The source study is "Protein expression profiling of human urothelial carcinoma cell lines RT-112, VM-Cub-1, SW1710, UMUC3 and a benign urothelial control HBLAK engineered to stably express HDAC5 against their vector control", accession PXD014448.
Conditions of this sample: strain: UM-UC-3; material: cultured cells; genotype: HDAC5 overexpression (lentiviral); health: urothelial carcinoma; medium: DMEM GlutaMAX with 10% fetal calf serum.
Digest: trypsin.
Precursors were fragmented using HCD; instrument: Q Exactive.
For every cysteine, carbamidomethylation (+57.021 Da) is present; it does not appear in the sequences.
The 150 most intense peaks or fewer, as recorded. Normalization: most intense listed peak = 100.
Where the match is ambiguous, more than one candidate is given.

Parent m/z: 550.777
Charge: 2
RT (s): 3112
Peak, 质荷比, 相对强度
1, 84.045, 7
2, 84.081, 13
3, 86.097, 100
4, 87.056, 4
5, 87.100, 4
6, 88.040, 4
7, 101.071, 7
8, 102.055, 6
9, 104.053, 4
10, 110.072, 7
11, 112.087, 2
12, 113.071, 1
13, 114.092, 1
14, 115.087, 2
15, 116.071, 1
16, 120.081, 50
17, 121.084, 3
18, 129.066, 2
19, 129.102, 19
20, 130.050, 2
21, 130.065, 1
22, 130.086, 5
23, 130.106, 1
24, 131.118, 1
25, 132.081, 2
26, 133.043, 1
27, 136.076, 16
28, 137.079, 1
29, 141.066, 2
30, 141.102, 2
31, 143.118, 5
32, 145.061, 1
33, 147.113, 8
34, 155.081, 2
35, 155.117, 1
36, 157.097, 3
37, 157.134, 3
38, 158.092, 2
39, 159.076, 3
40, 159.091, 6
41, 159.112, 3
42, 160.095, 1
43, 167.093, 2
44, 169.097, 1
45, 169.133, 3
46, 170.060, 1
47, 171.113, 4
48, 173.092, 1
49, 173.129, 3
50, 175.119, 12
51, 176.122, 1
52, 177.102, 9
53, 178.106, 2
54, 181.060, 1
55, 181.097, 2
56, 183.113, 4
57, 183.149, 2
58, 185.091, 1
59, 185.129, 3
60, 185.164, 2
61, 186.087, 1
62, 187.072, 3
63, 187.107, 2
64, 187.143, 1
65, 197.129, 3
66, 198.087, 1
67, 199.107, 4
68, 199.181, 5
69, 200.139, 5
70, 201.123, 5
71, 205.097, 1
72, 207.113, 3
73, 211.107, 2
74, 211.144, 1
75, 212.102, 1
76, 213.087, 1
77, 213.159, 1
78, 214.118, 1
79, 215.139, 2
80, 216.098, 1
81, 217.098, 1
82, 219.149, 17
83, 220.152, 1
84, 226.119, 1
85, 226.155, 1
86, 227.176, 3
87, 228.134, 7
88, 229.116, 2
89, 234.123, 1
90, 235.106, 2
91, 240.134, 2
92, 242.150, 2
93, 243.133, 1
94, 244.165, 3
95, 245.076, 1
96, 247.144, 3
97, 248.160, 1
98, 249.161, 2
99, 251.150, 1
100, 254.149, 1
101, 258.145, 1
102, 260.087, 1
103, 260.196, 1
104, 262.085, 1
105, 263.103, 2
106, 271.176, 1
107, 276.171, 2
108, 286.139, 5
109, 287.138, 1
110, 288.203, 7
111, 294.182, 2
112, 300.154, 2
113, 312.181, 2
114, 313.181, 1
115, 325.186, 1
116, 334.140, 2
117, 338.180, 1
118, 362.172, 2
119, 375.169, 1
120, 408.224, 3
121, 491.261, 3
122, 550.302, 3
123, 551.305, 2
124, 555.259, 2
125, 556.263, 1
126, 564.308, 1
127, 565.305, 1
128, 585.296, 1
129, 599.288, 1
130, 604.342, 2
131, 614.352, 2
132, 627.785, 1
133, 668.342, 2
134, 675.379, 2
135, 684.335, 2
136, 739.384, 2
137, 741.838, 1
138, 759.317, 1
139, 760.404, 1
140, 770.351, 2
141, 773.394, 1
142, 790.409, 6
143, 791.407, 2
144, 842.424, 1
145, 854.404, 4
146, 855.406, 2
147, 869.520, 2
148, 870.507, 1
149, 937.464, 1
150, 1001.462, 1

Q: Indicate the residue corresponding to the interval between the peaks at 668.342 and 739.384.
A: Gap of 71.042 observed, consistent with residue mass 71.037 for alanine (A).

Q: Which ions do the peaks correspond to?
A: {"84.08": "imm(K-17)", "86.10": "imm(L/I)", "87.06": "imm(N)", "87.10": "imm(L/I) iso1", "88.04": "imm(D)", "104.05": "imm(M)", "120.08": "imm(F)", "121.08": "imm(F) iso1", "129.10": "y1-18", "130.09": "y1-17", "147.11": "y1", "157.13": "internal-AI-28", "159.08": "internal-DA-28", "185.13": "internal-AI", "187.07": "internal-DA", "219.15": "a2", "220.15": "a2 iso1", "235.11": "internal-FD-28", "247.14": "b2", "262.09": "internal-M(ox)N", "263.10": "internal-FD", "276.17": "y2-18", "294.18": "y2", "300.15": "internal-DAI", "334.14": "internal-FDA", "362.17": "b3", "375.17": "internal-IM(ox)N", "408.22": "y3", "491.26": "y4-64", "555.26": "y4", "556.26": "y4 iso1", "604.34": "y5-64", "668.34": "y5", "675.38": "y6-64", "739.38": "y6", "790.41": "y7-64", "791.41": "y7-64 iso1", "854.40": "y7", "855.41": "y7 iso1"}

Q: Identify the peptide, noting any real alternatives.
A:
1. VFDAIM(ox)NFK 0.99

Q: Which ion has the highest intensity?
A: At m/z 86.097: imm(L/I), corresponding to the immonium ion of leucine or isoleucine.

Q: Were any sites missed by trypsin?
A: Zero.

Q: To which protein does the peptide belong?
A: Elongation factor 2 (EEF2, P13639), residues 300 to 308.